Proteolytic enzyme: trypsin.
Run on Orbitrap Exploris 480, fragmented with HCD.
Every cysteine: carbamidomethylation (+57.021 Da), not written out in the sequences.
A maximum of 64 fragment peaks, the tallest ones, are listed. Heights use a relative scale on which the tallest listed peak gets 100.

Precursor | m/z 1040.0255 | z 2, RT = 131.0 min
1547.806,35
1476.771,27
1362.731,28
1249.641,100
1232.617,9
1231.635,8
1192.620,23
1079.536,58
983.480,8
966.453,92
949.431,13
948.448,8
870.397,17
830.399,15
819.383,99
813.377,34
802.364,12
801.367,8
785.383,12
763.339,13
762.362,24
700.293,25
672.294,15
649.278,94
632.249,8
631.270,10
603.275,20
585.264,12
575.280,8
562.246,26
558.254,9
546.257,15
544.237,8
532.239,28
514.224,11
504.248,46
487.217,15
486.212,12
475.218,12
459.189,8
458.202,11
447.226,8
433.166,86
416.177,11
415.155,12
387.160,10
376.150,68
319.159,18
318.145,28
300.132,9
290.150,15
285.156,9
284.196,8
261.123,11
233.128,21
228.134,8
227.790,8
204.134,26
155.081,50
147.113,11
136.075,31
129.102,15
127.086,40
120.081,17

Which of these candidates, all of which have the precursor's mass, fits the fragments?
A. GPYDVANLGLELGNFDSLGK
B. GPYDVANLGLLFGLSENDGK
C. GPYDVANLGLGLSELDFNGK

Answer: B

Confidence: 99%
Peak assignments:
y1+	147.113
y2+	204.134
y3+	319.159
y5+	562.246
y6+	649.278
y7+	762.362
y8+	819.383
y9+	966.453
y10+	1079.536
y11+	1192.620
y12+	1249.641
y13+	1362.731
y14+	1476.771
y15+	1547.806
b2+	155.081
b3+	318.145
b5+	532.239
b6+	603.275
b8+	830.399
y1-H2O+	129.102
y4-NH3+	416.177
y5-H2O+	544.237
y6-H2O+	631.270
y6-NH3+	632.249
y8-H2O+	801.367
y8-NH3+	802.364
y9-H2O+	948.448
y9-NH3+	949.431
y12-H2O+	1231.635
y12-NH3+	1232.617
b3-H2O+	300.132
b5-H2O+	514.224
b6-H2O+	585.264
b7-NH3+	700.293
b8-NH3+	813.377
b9-NH3+	870.397
b10-NH3+	983.480
a2+	127.086
a3+	290.150
a5+	504.248
a6+	575.280
int. NL	228.134
int. PY-CO	233.128
int. PY	261.123
int. LGL	284.196
int. VAN	285.156
int. PYD	376.150
int. PYDV	475.218
int. PYDVA	546.257
imm. F	120.081
imm. Y	136.075